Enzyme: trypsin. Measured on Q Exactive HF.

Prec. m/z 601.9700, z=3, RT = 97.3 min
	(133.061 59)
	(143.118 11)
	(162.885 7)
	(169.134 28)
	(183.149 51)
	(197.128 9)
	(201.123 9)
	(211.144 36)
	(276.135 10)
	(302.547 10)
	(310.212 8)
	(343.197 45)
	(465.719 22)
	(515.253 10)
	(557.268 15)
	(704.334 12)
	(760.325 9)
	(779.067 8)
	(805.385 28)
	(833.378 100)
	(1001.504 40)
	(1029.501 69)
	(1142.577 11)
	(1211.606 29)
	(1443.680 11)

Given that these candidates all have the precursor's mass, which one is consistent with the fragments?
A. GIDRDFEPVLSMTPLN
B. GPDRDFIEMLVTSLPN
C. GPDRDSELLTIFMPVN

The answer is A. How many b and y ions match? 9 for A, 3 for B and 1 for C.

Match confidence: 99%
Annotation: 133.061 is y1+, 143.118 is a2+, 169.134 is int. PV-CO, 183.149 is int. PL-CO, 197.128 is int. PV, 201.123 is int. LS, 211.144 is int. PL, 310.212 is int. PVL, 343.197 is y3+, 465.719 is b8++, 515.253 is b9++, 557.268 is b5+, 704.334 is b6+, 805.385 is a7+, 833.378 is b7+, 1001.504 is a9+, 1029.501 is b9+, 1142.577 is b10+, 1211.606 is b11-H2O+, 1443.680 is b13-H2O+